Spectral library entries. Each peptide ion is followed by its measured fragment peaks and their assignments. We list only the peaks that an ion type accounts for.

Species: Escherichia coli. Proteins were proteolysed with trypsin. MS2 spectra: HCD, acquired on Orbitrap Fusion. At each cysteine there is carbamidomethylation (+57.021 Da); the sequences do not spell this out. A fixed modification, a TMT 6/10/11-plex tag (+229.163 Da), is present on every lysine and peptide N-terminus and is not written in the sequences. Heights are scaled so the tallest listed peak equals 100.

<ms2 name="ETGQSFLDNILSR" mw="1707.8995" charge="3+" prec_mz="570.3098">
<x>120.081 158.092 175.119 183.113 200.139 201.123 207.113 228.134 229.118 230.077 233.165 235.108 245.124 261.160 262.151 331.224 343.161 357.224 358.208 359.219 375.235 376.186 417.224 428.250 432.271 442.256 456.245 460.267 488.319 489.293 499.277 517.288 584.352 585.335 602.362 645.346 699.378 700.363 704.383 714.368 717.388 732.378 812.462 813.447 830.472 851.451 861.435 862.424 879.446 977.540 992.530 1064.571 1107.557 1221.600</x>
<rel_int>89 4 23 3 6 6 16 5 5 14 7 5 10 3 20 6 20 3 9 17 43 3 9 4 3 6 5 21 20 2 5 45 2 7 62 70 5 14 16 68 100 87 4 8 71 17 11 6 32 14 3 13 7 5</rel_int>
<ion>"F immonium" "y1-NH3" "y1" "internal LS-H2O" "internal NI-CO" "internal LS" "internal SF-CO" "internal NI" "internal LD" "internal DN" "internal FL-CO" "internal SF" "y2-NH3" "internal FL" "y2" "a1" "internal LDN" "y3-H2O" "y3-NH3" "b1" "y3" "internal FLD" "y11+++" "internal NILS" "a2" "b2-H2O" "internal LDNI" "b2" "y4" "a3" "b3-H2O" "b3" "y5-H2O" "y5-NH3" "y5" "b4" "y6-H2O" "y6-NH3" "a5" "b5-H2O" "y6" "b5" "y7-H2O" "y7-NH3" "y7" "a6" "b6-H2O" "b6-NH3" "b6" "y8" "b7" "y9" "b8" "b9"</ion>
</ms2>
Probability correct: 0.99

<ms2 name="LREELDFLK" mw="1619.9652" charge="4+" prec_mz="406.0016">
<x>120.080 250.184 314.705 343.259 359.255 376.281 379.226 435.768 482.335 489.365 493.282 552.818 566.816 611.375 740.419 985.557</x>
<rel_int>24 2 3 2 1 70 21 3 2 7 100 5 4 5 7 3</rel_int>
<ion>"F immonium" "b2++" "b3++" "b1" "y1-NH3" "y1" "b4++" "b5++" "b2-NH3" "y2" "b6++" "y7-H2O++" "b7++" "b3-NH3" "b4-NH3" "b6"</ion>
</ms2>
Probability correct: 0.99

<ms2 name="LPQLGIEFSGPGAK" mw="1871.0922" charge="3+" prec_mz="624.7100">
<x>120.081 143.118 155.081 171.113 207.113 212.103 215.139 217.097 226.119 235.108 243.134 249.123 259.108 277.118 283.140 299.135 300.156 301.200 315.266 329.711 343.261 373.227 376.282 437.756 440.314 447.319 504.341 540.378 568.372 601.394 618.706 653.462 658.415 681.456 710.483 721.452 727.437 738.477 745.447 823.567 851.562 874.505 892.516 952.609 980.604 1003.547 1021.558 1099.678 1127.672 1186.709 1196.694 1214.704 1253.716 1271.726</x>
<rel_int>22 7 7 5 2 3 1 3 6 2 5 4 5 2 2 1 3 53 7 7 29 1 36 1 2 23 53 4 43 67 2 6 45 23 2 2 3 100 31 9 27 2 12 5 41 2 5 2 5 1 1 5 2 6</rel_int>
<ion>"F immonium" "internal LG-CO" "internal GP" "internal LG" "internal FS-CO" "internal GPG" "internal IE-CO" "internal FS-H2O" "internal PQ" "internal FS" "internal IE" "internal EF-CO" "internal EF-H2O" "internal EF" "internal GPGA" "internal SGPG" "internal GIE" "y4++" "a1" "y5++" "b1" "y6++" "y1" "y7-H2O++" "b2" "y2" "y3" "a3" "b3" "y4" "p-H2O+++" "a4" "y5" "b4" "a5" "b5-NH3" "y6-H2O" "b5" "y6" "a6" "b6" "y7-H2O" "y7" "a7" "b7" "y8-H2O" "y8" "a8" "b8" "a9" "b9-H2O" "b9" "b10-H2O" "b10"</ion>
</ms2>
Probability correct: 0.99